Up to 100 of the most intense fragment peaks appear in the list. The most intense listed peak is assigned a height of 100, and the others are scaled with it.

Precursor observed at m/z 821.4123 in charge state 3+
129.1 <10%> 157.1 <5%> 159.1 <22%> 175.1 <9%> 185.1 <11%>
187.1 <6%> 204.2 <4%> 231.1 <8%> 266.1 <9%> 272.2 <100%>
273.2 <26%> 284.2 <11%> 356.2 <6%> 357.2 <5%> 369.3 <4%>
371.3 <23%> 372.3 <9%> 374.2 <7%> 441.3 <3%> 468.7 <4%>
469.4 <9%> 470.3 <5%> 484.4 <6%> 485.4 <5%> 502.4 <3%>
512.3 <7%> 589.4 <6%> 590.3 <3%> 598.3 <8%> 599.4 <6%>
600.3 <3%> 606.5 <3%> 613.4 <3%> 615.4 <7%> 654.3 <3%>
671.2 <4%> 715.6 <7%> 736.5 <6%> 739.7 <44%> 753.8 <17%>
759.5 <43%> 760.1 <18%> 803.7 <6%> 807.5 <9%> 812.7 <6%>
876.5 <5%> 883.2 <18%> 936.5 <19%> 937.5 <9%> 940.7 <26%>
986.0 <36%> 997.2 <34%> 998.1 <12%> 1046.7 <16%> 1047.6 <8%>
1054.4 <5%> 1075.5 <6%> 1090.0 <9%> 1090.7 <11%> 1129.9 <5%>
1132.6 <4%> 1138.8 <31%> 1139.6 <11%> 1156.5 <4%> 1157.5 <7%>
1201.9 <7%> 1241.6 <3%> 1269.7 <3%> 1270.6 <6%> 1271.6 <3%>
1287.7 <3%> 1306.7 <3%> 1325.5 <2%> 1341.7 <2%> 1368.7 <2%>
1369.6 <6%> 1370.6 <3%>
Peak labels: 759.5: y21(3+), 997.2: y18(2+), 1138.8: y21(2+), 940.7: y17(2+), 371.3: b4, 159.1: a2 or y3(2+), 936.5: y9, 883.2: y16(2+), 1046.7: y19(2+) or y10-H2O, 1139.6: b11-NH3, 284.2: b3, 129.1: y1-H2O, 266.1: b3-H2O, 807.5: y8, 1090.0: y20(2+), 374.2: y4, 589.4: y6, 736.5: y7, 1270.6: b12, 484.4: y5-H2O, 1156.5: b11, 204.2: y2, 1306.7: y12, 1271.6: b12 isotope, 590.3: y6 isotope, 502.4: y5
Candidates, best first:
  SVPSVIDSENKNQQEAFSQGLGK, 99%
Precursor mass error: +2.7 ppm | Share of listed intensity explained: 41% | Bonds covered: 15 of 22 | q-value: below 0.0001 | Organism: Mus musculus

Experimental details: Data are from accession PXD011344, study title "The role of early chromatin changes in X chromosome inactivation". Species: Mus musculus. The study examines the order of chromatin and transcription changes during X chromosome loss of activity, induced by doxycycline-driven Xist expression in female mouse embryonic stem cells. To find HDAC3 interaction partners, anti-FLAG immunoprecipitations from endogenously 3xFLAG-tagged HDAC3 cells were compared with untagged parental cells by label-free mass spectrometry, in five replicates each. Enzyme: trypsin. Peptides were fragmented with HCD and the spectra were recorded on Orbitrap Fusion. Fragment m/z values are accurate only to about 0.5.